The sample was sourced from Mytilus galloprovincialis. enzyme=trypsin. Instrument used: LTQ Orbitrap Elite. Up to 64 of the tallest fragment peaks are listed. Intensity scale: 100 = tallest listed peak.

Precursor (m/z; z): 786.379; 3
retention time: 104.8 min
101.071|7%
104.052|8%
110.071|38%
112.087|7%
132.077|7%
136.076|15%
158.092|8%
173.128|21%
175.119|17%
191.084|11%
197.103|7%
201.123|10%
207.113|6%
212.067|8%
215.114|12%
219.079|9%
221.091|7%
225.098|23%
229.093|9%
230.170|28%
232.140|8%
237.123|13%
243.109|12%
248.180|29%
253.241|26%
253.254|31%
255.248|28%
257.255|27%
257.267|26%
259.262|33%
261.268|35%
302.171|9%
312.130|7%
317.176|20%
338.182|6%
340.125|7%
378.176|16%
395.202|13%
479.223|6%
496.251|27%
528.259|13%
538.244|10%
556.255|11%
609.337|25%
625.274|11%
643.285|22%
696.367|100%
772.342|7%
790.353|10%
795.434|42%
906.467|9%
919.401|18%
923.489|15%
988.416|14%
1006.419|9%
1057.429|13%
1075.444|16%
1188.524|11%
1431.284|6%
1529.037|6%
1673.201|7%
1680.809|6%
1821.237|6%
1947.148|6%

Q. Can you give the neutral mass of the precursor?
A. First m/z − 1.00728, then × 3: 2356.115 Da.

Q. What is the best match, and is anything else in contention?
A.
- MSLSHSFESSLNNQVSLTYGR, probability 99%

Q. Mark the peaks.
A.
ion	m/z
imm. Q	101.071
imm. M	104.052
imm. H	110.071
imm. R-NH3	112.087
imm. Y	136.076
y(1)-NH3	158.092
int SL-CO	173.128
y(1)	175.119
a(2)	191.084
int SH-CO	197.103
int SL	201.123
y(2)-NH3	215.114
b(2)	219.079
int YG	221.091
int SH	225.098
int NN	229.093
y(2)	232.140
int NQ	243.109
int SLT	302.171
int SHS	312.130
int LSH	338.182
y(3)-NH3	378.176
y(3)	395.202
y(4)-NH3	479.223
y(4)	496.251
a(5)	528.259
b(5)-H2O	538.244
b(5)	556.255
y(5)	609.337
b(6)-H2O	625.274
b(6)	643.285
y(6)	696.367
b(7)-H2O	772.342
b(7)	790.353
y(7)	795.434
y(8)-NH3	906.467
b(8)	919.401
y(8)	923.489
b(9)-H2O	988.416
b(9)	1006.419
b(10)-H2O	1075.444
b(11)-H2O	1188.524

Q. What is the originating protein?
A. Vitellinogen open beta-sheet domain-containing protein (MGAL_10B011716, A0A8B6HL13), residues 1767 to 1787 (not unique: other genes encoding it, 1).